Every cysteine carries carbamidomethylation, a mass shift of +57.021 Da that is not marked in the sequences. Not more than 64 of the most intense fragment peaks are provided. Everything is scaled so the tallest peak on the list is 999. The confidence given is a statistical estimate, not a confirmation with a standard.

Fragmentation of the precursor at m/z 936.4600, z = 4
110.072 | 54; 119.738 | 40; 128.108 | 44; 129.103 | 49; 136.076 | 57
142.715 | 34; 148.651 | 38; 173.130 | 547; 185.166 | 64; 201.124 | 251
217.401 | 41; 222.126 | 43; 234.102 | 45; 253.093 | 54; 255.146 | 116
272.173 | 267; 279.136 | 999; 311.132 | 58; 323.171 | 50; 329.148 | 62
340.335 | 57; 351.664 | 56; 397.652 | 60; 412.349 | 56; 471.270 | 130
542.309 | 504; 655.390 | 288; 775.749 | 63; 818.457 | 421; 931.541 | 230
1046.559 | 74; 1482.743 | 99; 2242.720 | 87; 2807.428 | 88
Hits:
1) [+42.0106]-M[+15.9949]PSPLTSFAHTKTVTSSAVCVSPDHDIYLAAQPR: 60%
Peak assignments:
110.072 | 54 [imm H]; 119.738 | 40 [?]; 128.108 | 44 [?]; 129.103 | 49 [?]; 136.076 | 57 [imm Y]
142.715 | 34 [?]; 148.651 | 38 [?]; 173.130 | 547 [internal TV-CO]; 185.166 | 64 [?]; 201.124 | 251 [internal TV]
217.401 | 41 [?]; 222.126 | 43 [?]; 234.102 | 45 [?]; 253.093 | 54 [internal DH]; 255.146 | 116 [y2-NH3]
272.173 | 267 [y2]; 279.136 | 999 [?]; 311.132 | 58 [?]; 323.171 | 50 [?]; 329.148 | 62 [?]
340.335 | 57 [?]; 351.664 | 56 [?]; 397.652 | 60 [?]; 412.349 | 56 [?]; 471.270 | 130 [y4]
542.309 | 504 [y5]; 655.390 | 288 [y6]; 775.749 | 63 [?]; 818.457 | 421 [y7]; 931.541 | 230 [y8]
1046.559 | 74 [y9]; 1482.743 | 99 [y13]; 2242.720 | 87 [?]; 2807.428 | 88 [?]

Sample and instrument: The material is from Homo sapiens. Which fragmentation method? HCD.